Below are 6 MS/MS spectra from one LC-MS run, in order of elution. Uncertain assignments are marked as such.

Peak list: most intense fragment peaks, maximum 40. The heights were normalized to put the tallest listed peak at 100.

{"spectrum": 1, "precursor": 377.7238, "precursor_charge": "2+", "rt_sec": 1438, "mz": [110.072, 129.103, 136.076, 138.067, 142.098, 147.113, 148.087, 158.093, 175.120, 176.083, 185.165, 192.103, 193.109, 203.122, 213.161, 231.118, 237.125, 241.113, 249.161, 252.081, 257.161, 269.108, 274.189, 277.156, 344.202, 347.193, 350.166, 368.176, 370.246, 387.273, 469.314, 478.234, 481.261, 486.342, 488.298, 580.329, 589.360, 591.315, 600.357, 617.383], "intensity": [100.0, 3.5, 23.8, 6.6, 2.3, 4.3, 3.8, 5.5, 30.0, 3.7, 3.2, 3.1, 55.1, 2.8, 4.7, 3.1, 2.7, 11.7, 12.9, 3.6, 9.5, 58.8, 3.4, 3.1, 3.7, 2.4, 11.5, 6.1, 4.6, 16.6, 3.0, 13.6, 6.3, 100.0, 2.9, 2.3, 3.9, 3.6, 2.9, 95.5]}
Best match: HMVLVR
Match probability: 0.99
Alternative assignments: none
Error: +1.4 ppm; Bond coverage: 5 of 5
Fragment ions:
- 486.342: y4
- 110.072: immonium H
- 617.383: y5
- 269.108: b2
- 175.120: y1
- 387.273: y3
- 241.113: a2
- 350.166: b3-H2O
- 257.161: y2-NH3
- 481.261: b4
- 368.176: b3
- 158.093: y1-NH3
- 213.161: VL internal
- 370.246: y3-NH3
- 344.202: MVL internal
- 274.189: y2
- 185.165: VL-CO internal
- 231.118: MV internal
- 469.314: y4-NH3
- 600.357: y5-NH3
- 203.122: MV-CO internal
- 580.329: b5

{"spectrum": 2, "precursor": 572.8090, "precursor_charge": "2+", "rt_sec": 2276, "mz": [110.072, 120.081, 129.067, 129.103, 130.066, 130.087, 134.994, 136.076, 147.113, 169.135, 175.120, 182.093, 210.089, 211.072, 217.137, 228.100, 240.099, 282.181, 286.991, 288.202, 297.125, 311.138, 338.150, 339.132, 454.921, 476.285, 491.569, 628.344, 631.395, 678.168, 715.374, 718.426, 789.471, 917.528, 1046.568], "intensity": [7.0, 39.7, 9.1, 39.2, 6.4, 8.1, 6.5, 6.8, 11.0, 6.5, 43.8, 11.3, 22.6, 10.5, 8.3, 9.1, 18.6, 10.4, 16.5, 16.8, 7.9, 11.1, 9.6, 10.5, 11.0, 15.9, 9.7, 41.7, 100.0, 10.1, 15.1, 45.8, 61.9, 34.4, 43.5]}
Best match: (+42.01)-GQQASPFVLR
Match probability: 0.99
Alternative assignments: none
Error: -0.2 ppm; Bond coverage: 6 of 9
Fragment ions:
- 631.395: y5
- 789.471: y7
- 718.426: y6
- 175.120: y1
- 120.081: immonium F
- 917.528: y8
- 210.089: b2-H2O
- 288.202: y2
- 211.072: b2-NH3
- 339.132: b3-NH3
- 338.150: b3-H2O
- 228.100: b2

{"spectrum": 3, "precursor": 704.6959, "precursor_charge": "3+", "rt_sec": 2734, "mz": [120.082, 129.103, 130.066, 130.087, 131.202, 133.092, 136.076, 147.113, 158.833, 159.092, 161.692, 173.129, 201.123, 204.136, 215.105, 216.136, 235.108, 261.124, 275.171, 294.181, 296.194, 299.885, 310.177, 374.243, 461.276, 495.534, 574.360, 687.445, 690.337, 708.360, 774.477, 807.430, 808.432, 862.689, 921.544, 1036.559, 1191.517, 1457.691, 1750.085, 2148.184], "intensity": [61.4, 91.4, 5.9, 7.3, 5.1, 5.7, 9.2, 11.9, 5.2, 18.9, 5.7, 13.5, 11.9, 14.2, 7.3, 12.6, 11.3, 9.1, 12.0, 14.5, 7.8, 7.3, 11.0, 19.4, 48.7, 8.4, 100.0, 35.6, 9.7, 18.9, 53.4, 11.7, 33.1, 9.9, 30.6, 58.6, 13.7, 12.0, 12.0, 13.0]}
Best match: FKGNN(+0.98)QADTVDFSIISVAGK
Match probability: 0.35
Alternative assignments: FKGN(+0.98)NQADTVDFSIISVAGK, 0.35; FKGNNQ(+0.98)ADTVDFSIISVAGK, 0.25
The peaks do not settle the modification site.
Fragment ions, taking the likeliest candidate:
- 574.360: y6
- 129.103: y1-H2O
- 120.082: immonium F
- 1036.559: y10
- 774.477: y8
- 461.276: y5
- 687.445: y7
- 921.544: y9
- 374.243: y4
- 204.136: y2
- 1191.517: b11
- 173.129: TV-CO internal
- 275.171: y3
- 201.123: TV internal
- 147.113: y1
- 235.108: FS internal
- 130.087: y1-NH3
- 215.105: VD internal

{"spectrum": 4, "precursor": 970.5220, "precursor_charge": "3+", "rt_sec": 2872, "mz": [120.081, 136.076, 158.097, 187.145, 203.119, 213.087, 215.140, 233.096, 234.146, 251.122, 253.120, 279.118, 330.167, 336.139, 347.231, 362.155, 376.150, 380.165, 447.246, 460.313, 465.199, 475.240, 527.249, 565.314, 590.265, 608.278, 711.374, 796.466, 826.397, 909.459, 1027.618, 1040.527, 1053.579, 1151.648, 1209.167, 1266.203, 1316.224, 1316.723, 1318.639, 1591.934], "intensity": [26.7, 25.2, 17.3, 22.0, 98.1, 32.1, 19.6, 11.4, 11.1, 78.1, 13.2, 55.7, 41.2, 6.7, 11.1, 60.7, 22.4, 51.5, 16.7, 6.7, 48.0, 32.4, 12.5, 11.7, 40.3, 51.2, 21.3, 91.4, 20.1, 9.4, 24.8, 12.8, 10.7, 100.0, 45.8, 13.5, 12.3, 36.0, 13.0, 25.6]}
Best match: FMTLDPVSQDALPPKQNPQTLQLISK
Match probability: 0.90
Alternative assignments: none
Error: +2.5 ppm; Bond coverage: 10 of 25
Fragment ions:
- 1151.648: y21++
- 796.466: y14++
- 251.122: a2
- 362.155: b3-H2O
- 279.118: b2
- 380.165: b3
- 608.278: b5
- 1209.167: y22++
- 330.167: TLD internal
- 590.265: b5-H2O
- 1316.723: y24++ M+1
- 475.240: b4-H2O
- 213.087: DP internal
- 120.081: immonium F
- 1591.934: y14
- 1027.618: y9
- 187.145: TL-CO internal
- 215.140: TL internal
- 1318.639: b12
- 527.249: PVSQD internal
- 1316.224: y24++
- 565.314: PPKQN internal
- 233.096: MT internal
- 347.231: y3
- 234.146: y2
- 1053.579: y19++
- 460.313: y4

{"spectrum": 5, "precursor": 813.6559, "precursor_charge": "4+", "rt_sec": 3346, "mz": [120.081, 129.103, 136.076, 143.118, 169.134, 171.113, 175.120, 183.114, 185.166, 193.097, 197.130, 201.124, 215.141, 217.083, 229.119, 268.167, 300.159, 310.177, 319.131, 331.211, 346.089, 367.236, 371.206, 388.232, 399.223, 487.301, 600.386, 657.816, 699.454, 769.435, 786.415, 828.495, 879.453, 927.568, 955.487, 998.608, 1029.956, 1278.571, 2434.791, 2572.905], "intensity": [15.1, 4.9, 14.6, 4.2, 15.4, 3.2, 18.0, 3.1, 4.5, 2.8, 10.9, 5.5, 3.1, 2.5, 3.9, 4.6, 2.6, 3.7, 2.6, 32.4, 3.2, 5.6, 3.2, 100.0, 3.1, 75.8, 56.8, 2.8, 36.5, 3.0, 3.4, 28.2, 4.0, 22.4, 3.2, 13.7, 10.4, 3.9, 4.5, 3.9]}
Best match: KKEESKEEDELGYDDDFPVAVEVIVGGVR
Match probability: 0.90
Alternative assignments: none
Error: +2.0 ppm; Bond coverage: 10 of 28
Fragment ions:
- 388.232: y4
- 487.301: y5
- 600.386: y6
- 699.454: y7
- 331.211: y3
- 828.495: y8
- 927.568: y9
- 175.120: y1
- 169.134: PV-CO internal
- 120.081: immonium F
- 136.076: immonium Y
- 998.608: y10
- 197.130: PV internal
- 367.236: PVAV internal
- 201.124: VE-CO internal
- 129.103: b2++
- 268.167: PVA internal
- 143.118: LG-CO internal
- 229.119: VE internal
- 371.206: y4-NH3
- 171.113: LG internal
- 346.089: DDD internal
- 399.223: VAVE internal
- 300.159: ELG internal
- 217.083: ES internal

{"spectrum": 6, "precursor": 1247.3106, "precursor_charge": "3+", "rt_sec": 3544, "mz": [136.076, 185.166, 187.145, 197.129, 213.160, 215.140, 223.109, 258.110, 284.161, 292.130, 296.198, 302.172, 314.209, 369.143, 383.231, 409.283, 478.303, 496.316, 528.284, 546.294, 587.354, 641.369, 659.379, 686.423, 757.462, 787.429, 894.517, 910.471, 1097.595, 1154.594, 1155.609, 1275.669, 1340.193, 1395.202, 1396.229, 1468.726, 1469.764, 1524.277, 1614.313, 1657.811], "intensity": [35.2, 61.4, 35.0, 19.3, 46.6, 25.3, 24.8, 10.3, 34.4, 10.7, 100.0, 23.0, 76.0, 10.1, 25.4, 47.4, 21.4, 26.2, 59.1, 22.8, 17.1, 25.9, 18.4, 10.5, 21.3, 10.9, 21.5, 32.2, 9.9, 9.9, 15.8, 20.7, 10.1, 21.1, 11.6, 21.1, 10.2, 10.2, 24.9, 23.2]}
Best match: VITLSYQEQELQDFLLSQMSQHQVHAVQQLAK
Match probability: 0.90
Alternative assignments: none
Error: +1.6 ppm; Bond coverage: 8 of 31
Fragment ions:
- 296.198: b3-H2O
- 314.209: b3
- 185.166: a2
- 409.283: b4-H2O
- 213.160: b2
- 136.076: immonium Y
- 187.145: IT-CO internal
- 284.161: TLS-H2O internal
- 910.471: y16++
- 496.316: b5-H2O
- 215.140: IT internal
- 302.172: TLS internal
- 894.517: y8
- 757.462: y7
- 1395.202: y24-NH3++
- 197.129: IT-H2O internal
- 659.379: b6-H2O
- 587.354: y5
- 787.429: b7-H2O
- 292.130: YQ internal
- 686.423: y6
- 258.110: QE internal
- 1154.594: y20++

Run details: Sample origin: Homo sapiens. Peptides were generated by digestion with trypsin. Fragmentation used: HCD.